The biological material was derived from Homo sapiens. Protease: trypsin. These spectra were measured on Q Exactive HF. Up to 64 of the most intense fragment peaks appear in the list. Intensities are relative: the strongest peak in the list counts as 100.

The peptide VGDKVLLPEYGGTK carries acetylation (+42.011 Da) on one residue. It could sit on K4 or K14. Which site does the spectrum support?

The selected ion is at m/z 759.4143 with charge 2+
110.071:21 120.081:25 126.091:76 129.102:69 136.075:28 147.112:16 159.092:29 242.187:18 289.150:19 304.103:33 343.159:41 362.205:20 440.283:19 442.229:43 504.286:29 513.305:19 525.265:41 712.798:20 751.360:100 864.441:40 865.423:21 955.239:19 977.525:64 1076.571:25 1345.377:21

The site of modification is K4; the peptide is VGDK(ac)VLLPEYGGTK. Agreement with b4 at 442.229, y7 at 751.360 and y9 at 977.525 is found for K4 but not for K14.

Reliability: 98%
Labelled peaks: imm(K(ac)-NH3) at 126.091; a2 at 129.102; imm(Y) at 136.075; y1 at 147.112; int(GDK(ac)) at 343.159; y4 at 362.205; b4 at 442.229; y5 at 525.265; y7 at 751.360; y8 at 864.441; y9 at 977.525